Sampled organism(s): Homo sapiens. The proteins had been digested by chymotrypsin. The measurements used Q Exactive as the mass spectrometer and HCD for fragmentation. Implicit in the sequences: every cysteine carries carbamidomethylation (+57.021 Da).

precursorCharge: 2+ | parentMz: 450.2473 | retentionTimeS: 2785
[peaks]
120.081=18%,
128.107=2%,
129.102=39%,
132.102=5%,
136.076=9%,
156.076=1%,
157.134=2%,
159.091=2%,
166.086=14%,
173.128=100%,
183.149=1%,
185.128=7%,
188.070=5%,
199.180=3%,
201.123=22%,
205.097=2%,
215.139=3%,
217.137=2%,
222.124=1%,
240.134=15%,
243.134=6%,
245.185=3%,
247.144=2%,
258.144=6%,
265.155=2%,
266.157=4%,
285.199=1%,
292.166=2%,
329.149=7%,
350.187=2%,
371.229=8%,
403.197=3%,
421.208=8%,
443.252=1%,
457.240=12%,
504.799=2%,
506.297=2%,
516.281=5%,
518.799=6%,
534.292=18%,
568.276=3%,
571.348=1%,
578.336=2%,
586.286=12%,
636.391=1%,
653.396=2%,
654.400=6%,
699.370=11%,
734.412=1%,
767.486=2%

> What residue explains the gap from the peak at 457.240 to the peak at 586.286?
The separation is 129.046, consistent with glutamate (E) at residue mass 129.043.

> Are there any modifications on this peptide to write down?
None.

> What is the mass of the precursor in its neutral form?
The neutral mass is 898.480 Da, from (m/z − 1.00728) × 2.

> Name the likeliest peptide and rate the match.
SLIEKYF
Estimated confidence: 99%
Runners-up: none found

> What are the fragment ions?
166.086 → y1
329.149 → y2
457.240 → y3
586.286 → y4
699.370 → y5
350.187 → y5^2
201.123 → b2
443.252 → b4
571.348 → b5
734.412 → b6
568.276 → y4-18
173.128 → a2
215.139 → int. IE-28
240.134 → int. EK-18
243.134 → int. IE
258.144 → int. EK
292.166 → int. KY
371.229 → int. IEK
403.197 → int. EKY-18
421.208 → int. EKY
534.292 → int. IEKY
120.081 → immonium F
136.076 → immonium Y

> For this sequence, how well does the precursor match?
Calculated m/z: 450.2473; error: 0.0 ppm.

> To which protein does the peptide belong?
Importin subunit alpha-1 (KPNA2, P52292), residues 490 to 496.

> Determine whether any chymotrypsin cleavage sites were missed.
missed=2; after L2 and Y6.